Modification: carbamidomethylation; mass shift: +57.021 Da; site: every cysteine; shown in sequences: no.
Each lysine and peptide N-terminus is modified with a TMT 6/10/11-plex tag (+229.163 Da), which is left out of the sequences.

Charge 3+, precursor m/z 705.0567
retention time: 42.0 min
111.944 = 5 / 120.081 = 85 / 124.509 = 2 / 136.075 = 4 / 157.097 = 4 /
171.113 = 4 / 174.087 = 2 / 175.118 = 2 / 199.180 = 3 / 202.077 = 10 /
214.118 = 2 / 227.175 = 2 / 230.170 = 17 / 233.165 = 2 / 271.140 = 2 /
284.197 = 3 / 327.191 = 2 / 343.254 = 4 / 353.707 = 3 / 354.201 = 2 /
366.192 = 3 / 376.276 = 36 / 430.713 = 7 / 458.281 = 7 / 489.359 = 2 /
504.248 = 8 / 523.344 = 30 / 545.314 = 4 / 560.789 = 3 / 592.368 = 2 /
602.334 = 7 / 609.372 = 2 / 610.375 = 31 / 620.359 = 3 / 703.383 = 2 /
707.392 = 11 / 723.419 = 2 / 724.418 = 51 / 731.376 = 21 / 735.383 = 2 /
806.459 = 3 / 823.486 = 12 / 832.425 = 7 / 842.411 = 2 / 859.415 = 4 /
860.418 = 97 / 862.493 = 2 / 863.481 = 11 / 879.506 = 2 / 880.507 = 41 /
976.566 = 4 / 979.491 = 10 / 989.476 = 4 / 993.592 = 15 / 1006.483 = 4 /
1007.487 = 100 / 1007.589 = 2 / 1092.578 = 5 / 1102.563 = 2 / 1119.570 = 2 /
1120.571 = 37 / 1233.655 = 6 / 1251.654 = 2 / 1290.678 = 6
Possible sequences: {"IDSGEEFIIGVNSFK": "99%"}
Modified residues: only the fixed ones; Precursor error: -1.2 ppm; Explained intensity: 90%; Bonds covered: 14 of 14; Order not fixed by the main ion series: none
Explained peaks:
* 120.081 = immonium F
* 157.097 = int. GV
* 171.113 = int. IG
* 199.180 = int. II-CO
* 214.118 = int. VN
* 227.175 = int. II
* 230.170 = tag ion
* 271.140 = int. GVN
* 284.197 = int. IIG
* 343.254 = b1
* 353.707 = y4-H2O 2+
* 354.201 = y4-NH3 2+
* 376.276 = y1
* 458.281 = b2
* 523.344 = y2
* 545.314 = b3
* 592.368 = y3-H2O
* 602.334 = b4
* 610.375 = y3
* 703.383 = a5
* 707.392 = y4-NH3
* 724.418 = y4
* 731.376 = b5
* 806.459 = y5-NH3
* 823.486 = y5
* 832.425 = a6
* 842.411 = b6-H2O
* 860.418 = b6
* 862.493 = y6-H2O
* 863.481 = y6-NH3
* 880.507 = y6
* 976.566 = y7-NH3
* 979.491 = a7
* 989.476 = b7-H2O
* 993.592 = y7
* 1007.487 = b7
* 1092.578 = a8
* 1102.563 = b8-H2O
* 1120.571 = b8
* 1233.655 = b9
* 1290.678 = b10

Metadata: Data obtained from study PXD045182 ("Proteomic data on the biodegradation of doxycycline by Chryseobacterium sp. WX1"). Taxon: Chryseobacterium sp. P567. Sample details: strain: WX1; material: cells; time: 24 h; medium: doxycycline degradation medium. Proteins were proteolysed with trypsin. The instrument in this experiment was Orbitrap Exploris 480; ions were fragmented by HCD.